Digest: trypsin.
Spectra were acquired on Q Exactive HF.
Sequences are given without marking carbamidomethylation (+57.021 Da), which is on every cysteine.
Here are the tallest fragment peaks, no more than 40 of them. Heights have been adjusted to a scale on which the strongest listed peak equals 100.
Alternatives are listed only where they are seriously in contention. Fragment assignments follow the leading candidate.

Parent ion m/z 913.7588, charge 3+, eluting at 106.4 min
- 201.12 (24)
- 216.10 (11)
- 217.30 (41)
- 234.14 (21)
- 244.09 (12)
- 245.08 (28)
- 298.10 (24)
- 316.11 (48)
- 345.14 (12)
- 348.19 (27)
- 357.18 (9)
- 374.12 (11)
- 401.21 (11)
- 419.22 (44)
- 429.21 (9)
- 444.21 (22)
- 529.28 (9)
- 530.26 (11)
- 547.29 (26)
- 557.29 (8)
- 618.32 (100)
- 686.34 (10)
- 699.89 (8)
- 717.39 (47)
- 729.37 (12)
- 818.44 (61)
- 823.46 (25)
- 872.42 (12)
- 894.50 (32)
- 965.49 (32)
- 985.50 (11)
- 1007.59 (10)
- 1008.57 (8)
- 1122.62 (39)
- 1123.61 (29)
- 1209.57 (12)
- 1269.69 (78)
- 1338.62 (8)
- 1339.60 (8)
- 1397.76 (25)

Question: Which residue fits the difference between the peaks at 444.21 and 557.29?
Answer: Gap of 113.08 observed, consistent with residue mass 113.08 for leucine or isoleucine (L/I).

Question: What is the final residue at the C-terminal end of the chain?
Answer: Lysine [K].

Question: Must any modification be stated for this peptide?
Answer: No modification to report.

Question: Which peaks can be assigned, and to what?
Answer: 201.12 = b2, 216.10 = TN internal, 234.14 = y2, 244.09 = NE internal, 245.08 = DE internal, 298.10 = ADE-H2O internal, 316.11 = ADE internal, 345.14 = TNE internal, 348.19 = y3, 357.18 = NEI internal, 374.12 = DEE internal, 401.21 = y8-NH3++, 419.22 = y4, 444.21 = b4, 530.26 = y5-NH3, 547.29 = y5, 557.29 = b5, 618.32 = y6, 686.34 = b6, 717.39 = y7, 818.44 = y8, 872.42 = b7, 965.49 = y9, 985.50 = b8, 1209.57 = y11, 1338.62 = y12

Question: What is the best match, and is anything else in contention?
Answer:
* VTNEIEWLTADEEDEFTVAQANSK (near certain, 99%)

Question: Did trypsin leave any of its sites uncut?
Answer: It has none.

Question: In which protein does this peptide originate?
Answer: DNA-directed RNA polymerase subunit beta (rpoB, Q8DS46), residues 561 to 584.